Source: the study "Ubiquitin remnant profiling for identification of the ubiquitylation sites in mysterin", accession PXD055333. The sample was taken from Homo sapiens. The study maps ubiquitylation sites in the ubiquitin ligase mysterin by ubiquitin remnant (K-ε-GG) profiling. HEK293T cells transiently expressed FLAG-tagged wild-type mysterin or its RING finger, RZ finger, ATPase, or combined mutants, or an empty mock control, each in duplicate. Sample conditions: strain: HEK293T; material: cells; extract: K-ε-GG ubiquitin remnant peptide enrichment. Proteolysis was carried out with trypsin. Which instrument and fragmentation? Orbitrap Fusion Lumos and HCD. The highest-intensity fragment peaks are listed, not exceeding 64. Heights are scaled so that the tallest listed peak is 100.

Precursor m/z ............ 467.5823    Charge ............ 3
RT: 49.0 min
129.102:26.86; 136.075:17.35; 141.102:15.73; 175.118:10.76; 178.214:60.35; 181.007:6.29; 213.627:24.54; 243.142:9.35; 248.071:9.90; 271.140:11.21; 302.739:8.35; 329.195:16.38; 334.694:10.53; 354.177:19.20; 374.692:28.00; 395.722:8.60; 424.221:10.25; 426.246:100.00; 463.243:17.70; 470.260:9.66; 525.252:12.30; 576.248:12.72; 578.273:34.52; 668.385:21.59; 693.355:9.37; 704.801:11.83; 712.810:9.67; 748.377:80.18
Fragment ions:
mz,ion
175.118,y1
329.195,y3
426.246,y4
213.627,y4^2+
668.385,y5
334.694,y5^2+
248.071,b2
Ranking:
- SC[+57.0215]GTLTLK[+114.0429]PPGR: strong, 90%
PTMs: carbamidomethylation on C2 and a diglycine remnant of ubiquitin on K8
Formula: C58H101N19O19S
Monoisotopic mass: 1399.7242 Da
Share of listed intensity explained: 32%
Bond coverage: 5 of 11
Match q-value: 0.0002
From protein: Importin-4 (IPO4, Q8TEX9)
Location: 781-792